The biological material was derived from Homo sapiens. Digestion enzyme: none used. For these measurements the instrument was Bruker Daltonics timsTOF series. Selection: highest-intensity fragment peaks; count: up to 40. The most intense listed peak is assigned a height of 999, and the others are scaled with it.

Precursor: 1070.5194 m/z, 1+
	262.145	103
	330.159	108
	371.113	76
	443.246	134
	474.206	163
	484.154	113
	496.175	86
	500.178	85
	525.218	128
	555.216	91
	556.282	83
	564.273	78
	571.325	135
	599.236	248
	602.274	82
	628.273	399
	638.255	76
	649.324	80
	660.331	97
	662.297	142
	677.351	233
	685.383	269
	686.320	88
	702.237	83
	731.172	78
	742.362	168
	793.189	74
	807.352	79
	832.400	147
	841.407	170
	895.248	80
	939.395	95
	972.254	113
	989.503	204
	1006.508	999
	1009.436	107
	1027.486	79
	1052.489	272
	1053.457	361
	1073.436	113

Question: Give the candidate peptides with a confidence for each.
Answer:
* TEVLKNM[Oxidation]GY (0.99)

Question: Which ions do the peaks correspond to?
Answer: 500.178 y4 | 628.273 y5 | 330.159 b3 | 443.246 b4 | 571.325 b5 | 685.383 b6 | 832.400 b7 | 564.273 y5-CH4SO | 677.351 y6-CH4SO | 1006.508 parent-CH4SO | 1052.489 parent-H2O | 1053.457 parent-NH3

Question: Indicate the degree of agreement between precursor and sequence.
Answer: That is an error of +0.7 ppm, since the calculated m/z is 1070.5187.

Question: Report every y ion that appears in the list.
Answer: y4 and y5.

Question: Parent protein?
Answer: Charged multivesicular body protein 4b (CHMP4B, Q9H444), residues 103 to 111.

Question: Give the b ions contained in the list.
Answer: b3, b4, b5, b6 and b7.